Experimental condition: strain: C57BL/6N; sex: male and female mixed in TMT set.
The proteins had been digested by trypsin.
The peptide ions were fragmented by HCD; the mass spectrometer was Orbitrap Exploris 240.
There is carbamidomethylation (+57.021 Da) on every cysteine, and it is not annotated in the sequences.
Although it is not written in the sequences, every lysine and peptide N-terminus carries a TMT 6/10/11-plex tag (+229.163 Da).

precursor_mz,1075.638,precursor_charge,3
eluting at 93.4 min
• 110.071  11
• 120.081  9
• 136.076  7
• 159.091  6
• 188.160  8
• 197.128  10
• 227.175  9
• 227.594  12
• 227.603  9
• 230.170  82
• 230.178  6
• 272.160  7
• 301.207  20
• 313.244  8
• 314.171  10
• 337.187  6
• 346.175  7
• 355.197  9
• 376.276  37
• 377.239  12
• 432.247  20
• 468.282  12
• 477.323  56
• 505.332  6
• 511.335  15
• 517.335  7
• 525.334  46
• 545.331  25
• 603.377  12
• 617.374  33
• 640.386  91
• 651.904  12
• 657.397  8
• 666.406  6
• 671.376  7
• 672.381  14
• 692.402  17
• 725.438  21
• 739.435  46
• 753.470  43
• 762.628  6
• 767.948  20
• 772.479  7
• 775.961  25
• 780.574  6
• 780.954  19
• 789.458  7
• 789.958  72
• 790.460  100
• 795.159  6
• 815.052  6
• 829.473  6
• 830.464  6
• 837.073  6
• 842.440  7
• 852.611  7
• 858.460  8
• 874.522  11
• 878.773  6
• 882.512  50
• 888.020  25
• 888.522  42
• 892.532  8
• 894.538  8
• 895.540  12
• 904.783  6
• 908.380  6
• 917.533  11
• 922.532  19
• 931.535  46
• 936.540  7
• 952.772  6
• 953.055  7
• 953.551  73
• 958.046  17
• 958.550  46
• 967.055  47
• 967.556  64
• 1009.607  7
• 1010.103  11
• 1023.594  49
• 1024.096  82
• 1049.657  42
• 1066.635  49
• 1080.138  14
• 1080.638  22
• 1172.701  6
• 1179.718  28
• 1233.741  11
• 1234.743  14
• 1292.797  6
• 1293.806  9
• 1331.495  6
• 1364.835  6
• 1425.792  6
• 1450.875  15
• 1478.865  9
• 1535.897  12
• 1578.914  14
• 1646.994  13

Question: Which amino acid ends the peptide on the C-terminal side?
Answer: K (lysine).

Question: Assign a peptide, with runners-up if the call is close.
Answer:
  AMIFKPSPFTPVSALLLAEIYTK | 99%

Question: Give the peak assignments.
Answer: 120.081 is imm F, 136.076 is imm Y, 197.128 is int(PV), 227.175 is int(LL), 230.170 is whole tag, 272.160 is int(SAL), 301.207 is b1, 314.171 is int(LAE), 346.175 is int(PFT), 355.197 is int(PVSA), 376.276 is y1, 377.239 is y4(2+), 432.247 is b2, 468.282 is int(PVSAL), 477.323 is y2, 505.332 is int(FK), 517.335 is a3, 525.334 is b5(2+), 545.331 is b3, 617.374 is b7(2+), 640.386 is y3, 692.402 is b4, 739.435 is b9(2+), 753.470 is y4, 780.954 is b10-H2O(2+), 789.958 is b10(2+), 790.460 is b10(2+) iso1, 829.473 is b11-H2O(2+), 874.522 is y14(2+), 882.512 is y5, 888.020 is b12(2+), 888.522 is b12(2+) iso1, 922.532 is b13-H2O(2+), 931.535 is b13(2+), 953.551 is y6, 958.046 is b14-H2O(2+), 958.550 is b14-NH3(2+), 967.055 is b14(2+), 967.556 is b14(2+) iso1, 1023.594 is b15(2+), 1024.096 is b15(2+) iso1, 1049.657 is b5, 1066.635 is y7, 1080.138 is b16(2+), 1080.638 is b16(2+) iso1, 1179.718 is y8, 1233.741 is b7, 1234.743 is b7 iso1, 1292.797 is y9, 1293.806 is y9 iso1, 1450.875 is y11, 1578.914 is b10, 1646.994 is y13